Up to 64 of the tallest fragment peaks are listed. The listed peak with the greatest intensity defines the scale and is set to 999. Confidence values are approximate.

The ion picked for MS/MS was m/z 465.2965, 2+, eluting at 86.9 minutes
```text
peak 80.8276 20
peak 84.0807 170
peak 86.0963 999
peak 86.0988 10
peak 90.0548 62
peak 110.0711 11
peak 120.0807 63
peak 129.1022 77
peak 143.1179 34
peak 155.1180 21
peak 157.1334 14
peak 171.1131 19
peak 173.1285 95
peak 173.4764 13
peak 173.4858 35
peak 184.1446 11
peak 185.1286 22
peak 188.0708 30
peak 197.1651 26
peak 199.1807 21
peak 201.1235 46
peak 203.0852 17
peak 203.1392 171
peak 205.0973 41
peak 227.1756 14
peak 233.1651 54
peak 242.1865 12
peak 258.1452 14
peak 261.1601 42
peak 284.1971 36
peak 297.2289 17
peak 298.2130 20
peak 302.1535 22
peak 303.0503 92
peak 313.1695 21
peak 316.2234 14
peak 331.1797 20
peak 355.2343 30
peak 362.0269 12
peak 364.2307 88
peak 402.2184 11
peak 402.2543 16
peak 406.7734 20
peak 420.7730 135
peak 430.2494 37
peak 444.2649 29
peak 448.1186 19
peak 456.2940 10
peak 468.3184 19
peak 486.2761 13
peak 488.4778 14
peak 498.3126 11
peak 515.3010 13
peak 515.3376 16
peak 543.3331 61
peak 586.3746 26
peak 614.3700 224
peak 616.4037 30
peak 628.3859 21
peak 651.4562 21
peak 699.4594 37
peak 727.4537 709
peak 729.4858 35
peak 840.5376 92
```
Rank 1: KMAVLALLA
Assignment confidence: secure, 99%
Chemical formula: C43H80N10O10S; Mass error: +0.5 ppm; Bonds covered: 6 of 8; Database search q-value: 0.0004; Source protein: DNA-dependent protein kinase catalytic subunit (PRKDC, P78527); Residues: 1642-1650; Taxon: Homo sapiens; Order taken from the database: K1-A3
Fragment matches: 90.0548 [y1], 203.1392 [y2], 316.2234 [y3], 331.1797 [b3], 430.2494 [b4], 543.3331 [b5], 614.3700 [b6], 727.4537 [b7], 364.2307 [b7++], 840.5376 [b8], 420.7730 [b8++], 185.1286 [y2-H2O], 298.2130 [y3-H2O], 313.1695 [b3-H2O], 402.2543 [a4], 515.3376 [a5], 586.3746 [a6], 699.4594 [a7], 456.2940 [precursor-H2O++], 143.1179 [int(AV-CO)], 171.1131 [int(AV)], 199.1807 [int(LL-CO)], 203.0852 [int(MA)], 227.1756 [int(LL)], 284.1971 [int(AVL)], 302.1535 [int(MAV)], 355.2343 [int(AVLA)], 84.0807 [imm. K-NH3], 86.0963 [imm. L/I]

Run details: Species: Homo sapiens. Sample details: run type: fraction series; strain: SK-N-MC expressing HLA-A*02:01; material: cells; health: Ewing sarcoma; treatment: interferon gamma; dose: 100 IU/mL; time: 24 h; extract: HLA class I peptides (bb7.2 immunoprecipitation); fraction: 8. There was no protease digestion in this experiment. The mass spectrometer used was Orbitrap Fusion, with HCD as the fragmentation method.